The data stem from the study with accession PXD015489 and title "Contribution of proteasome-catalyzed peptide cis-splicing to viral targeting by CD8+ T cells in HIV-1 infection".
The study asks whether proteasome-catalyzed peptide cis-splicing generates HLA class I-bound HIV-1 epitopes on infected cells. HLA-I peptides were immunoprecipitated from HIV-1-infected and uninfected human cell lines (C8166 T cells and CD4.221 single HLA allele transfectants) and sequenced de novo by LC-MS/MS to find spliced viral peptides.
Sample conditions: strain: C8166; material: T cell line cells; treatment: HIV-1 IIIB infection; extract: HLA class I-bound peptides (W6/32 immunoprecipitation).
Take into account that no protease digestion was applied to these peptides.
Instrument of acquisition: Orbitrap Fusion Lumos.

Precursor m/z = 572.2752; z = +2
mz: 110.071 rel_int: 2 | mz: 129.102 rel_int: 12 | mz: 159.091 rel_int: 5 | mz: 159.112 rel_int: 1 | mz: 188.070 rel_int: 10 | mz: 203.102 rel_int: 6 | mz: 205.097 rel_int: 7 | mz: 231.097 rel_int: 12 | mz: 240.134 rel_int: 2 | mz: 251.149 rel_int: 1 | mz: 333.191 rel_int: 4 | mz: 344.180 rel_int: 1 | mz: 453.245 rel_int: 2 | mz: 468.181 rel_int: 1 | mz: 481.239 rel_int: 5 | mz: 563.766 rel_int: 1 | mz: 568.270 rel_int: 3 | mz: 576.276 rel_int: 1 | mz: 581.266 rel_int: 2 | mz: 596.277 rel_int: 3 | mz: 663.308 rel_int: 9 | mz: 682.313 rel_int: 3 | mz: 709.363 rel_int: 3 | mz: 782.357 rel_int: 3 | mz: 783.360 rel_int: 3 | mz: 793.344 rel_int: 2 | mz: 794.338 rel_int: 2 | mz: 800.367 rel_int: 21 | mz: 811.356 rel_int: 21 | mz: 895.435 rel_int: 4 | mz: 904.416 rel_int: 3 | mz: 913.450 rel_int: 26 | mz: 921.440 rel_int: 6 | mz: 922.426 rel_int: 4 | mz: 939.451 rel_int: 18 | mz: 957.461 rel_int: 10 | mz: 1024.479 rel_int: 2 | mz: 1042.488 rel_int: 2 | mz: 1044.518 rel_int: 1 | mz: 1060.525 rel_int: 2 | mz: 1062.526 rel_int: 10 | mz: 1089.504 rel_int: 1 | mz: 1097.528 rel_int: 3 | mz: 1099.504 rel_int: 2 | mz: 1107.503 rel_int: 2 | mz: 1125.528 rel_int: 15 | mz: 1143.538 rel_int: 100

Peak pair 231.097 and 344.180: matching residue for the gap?
The interval measures 113.083 and matches leucine or isoleucine (L/I), residue mass 113.084.

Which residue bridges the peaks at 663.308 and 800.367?
Peak-to-peak difference 137.059; matches histidine (H), residue mass 137.059.

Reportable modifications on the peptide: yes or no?
No, nothing to report.

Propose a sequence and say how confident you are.
TELHSNEKW - very strong

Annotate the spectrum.
110.071 imm H, 159.091 imm W, 203.102 a2, 205.097 y1, 231.097 b2, 251.149 int. LH, 333.191 y2, 344.180 b3, 453.245 a4, 468.181 int. HSNE, 481.239 b4, 563.766 parent-NH3²⁺, 568.270 b5, 576.276 y4, 663.308 y5, 682.313 b6, 782.357 y6-H2O, 783.360 a7, 793.344 b7-H2O, 800.367 y6, 811.356 b7, 895.435 y7-H2O, 913.450 y7, 921.440 b8-H2O, 922.426 b8-NH3, 939.451 b8, 1024.479 y8-H2O, 1042.488 y8, 1143.538 parent

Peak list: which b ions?
b2, b3, b4, b5, b6, b7 and b8.

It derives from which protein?
1-phosphatidylinositol 4,5-bisphosphate phosphodiesterase gamma-1 (PLCG1, P19174), residues 542 to 550.

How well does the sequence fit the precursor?
m/z calculated: 572.2751. Resulting error: +0.2 ppm.

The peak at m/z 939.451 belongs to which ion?
m/z 939.451 is b8: the first 8 residues (TELHSNEK), charge 1+.